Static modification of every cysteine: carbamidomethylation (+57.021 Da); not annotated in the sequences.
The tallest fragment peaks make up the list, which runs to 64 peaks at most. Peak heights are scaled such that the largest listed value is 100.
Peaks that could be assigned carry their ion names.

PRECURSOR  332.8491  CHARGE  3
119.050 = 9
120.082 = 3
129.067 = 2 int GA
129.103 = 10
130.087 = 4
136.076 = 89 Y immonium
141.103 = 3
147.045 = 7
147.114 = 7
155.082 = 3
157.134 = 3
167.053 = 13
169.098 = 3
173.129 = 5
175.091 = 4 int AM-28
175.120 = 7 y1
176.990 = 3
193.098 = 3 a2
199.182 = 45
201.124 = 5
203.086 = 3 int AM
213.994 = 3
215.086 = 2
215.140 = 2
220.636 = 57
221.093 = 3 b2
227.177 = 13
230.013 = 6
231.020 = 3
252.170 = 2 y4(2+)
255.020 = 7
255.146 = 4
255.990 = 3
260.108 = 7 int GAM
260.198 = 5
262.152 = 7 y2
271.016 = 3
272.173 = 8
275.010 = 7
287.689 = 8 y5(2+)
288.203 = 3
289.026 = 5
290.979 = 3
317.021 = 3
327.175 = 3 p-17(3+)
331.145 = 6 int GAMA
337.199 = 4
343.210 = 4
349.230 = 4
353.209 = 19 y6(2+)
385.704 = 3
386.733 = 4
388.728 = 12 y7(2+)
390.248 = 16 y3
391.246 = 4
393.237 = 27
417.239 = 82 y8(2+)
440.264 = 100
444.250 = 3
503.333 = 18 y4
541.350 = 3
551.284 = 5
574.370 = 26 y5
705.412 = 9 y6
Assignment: YGAMALKSR
Estimated confidence: 99%
Modified residues: none
Formula: C43H73N13O12S
Monoisotopic mass: 995.5222 Da
Error: +3.2 ppm
From protein: tRNA (guanine(26)-N(2))-dimethyltransferase (TRMT1, Q9NXH9)

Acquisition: Taxonomy: Homo sapiens. Digestion: trypsin. Fragmentation method: HCD.